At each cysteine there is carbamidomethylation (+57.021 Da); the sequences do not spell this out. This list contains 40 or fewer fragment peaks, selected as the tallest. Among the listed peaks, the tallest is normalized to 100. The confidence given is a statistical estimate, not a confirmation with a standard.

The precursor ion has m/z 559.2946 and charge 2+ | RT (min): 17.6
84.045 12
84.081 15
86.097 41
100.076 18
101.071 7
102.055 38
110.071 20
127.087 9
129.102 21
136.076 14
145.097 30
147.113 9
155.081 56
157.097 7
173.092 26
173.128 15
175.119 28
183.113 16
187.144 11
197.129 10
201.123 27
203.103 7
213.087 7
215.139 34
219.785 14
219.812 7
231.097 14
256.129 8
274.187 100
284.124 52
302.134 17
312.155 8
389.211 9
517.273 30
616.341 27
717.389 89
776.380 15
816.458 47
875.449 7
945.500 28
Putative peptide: ATEVTVQDVR (very strong)
Modified residues: none
Theoretical neutral mass: 1116.5775 Da
Error: -2.6 ppm
Matched intensity: 72%
Bonds covered: 8 of 9
Observed mass: 1116.575 Da
Residues whose order the peaks leave open: A1-T2
What each peak is: y_1 +R at 175.12 | y_2 +V at 274.19 | y_3 +D at 389.21 | y_4 +Q at 517.27 | y_5 +V at 616.34 | y_6 +T at 717.39 | y_7 +V at 816.46 | y_8 +E at 945.50 | b_2 +AT at 173.09 | b_3 +E at 302.13 | b_2-H2O at 155.08 | b_3-H2O at 284.12 | a_2 at 145.10 | internal-VT-CO at 173.13 | internal-VT-H2O at 183.11 | internal-VT at 201.12 | internal-TE-CO at 203.10 | internal-TE-H2O at 213.09 | internal-TE at 231.10 | immonium E-H2O at 84.05 | immonium Q at 101.07 | immonium E at 102.06

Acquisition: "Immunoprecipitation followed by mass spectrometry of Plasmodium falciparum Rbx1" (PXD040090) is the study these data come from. Sample from Plasmodium falciparum 3D7. Experimental condition: treatment: Myc-Trap immunoprecipitation; extract: anti-Myc immunoprecipitate eluate. The protease used was trypsin. Note that the data were acquired on Q Exactive HF with HCD fragmentation.